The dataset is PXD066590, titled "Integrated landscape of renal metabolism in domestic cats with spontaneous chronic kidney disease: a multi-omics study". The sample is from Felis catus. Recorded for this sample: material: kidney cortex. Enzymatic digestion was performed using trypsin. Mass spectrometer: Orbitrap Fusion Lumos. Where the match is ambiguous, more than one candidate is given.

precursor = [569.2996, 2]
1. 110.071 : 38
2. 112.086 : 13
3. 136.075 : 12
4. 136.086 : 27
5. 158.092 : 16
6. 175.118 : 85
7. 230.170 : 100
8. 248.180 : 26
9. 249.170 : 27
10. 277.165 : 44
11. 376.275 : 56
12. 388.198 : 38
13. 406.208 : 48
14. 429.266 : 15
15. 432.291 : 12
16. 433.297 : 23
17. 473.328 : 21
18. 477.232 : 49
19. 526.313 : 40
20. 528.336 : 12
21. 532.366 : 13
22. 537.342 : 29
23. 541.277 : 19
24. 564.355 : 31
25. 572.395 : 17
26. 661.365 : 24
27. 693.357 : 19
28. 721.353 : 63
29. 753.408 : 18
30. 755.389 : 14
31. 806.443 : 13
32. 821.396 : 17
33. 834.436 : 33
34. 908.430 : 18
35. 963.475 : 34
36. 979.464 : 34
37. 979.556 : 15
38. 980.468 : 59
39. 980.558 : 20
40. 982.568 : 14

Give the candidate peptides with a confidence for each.
(+229.16)-SC(+57.02)PFLER (95%)

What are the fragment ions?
{"imm R-17": 112.086, "y1-17": 158.092, "y1": 175.118, "tag ion": 230.170, "b2": 477.232, "y5": 661.365, "a4": 693.357, "b4": 721.353, "a5": 806.443, "y6": 821.396, "b5": 834.436, "b6": 963.475}

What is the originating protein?
GDP/GTP exchange factor Sec2 N-terminal domain-containing protein (RAB3IL1, A0ABI7ZVQ7), residues 339 to 345.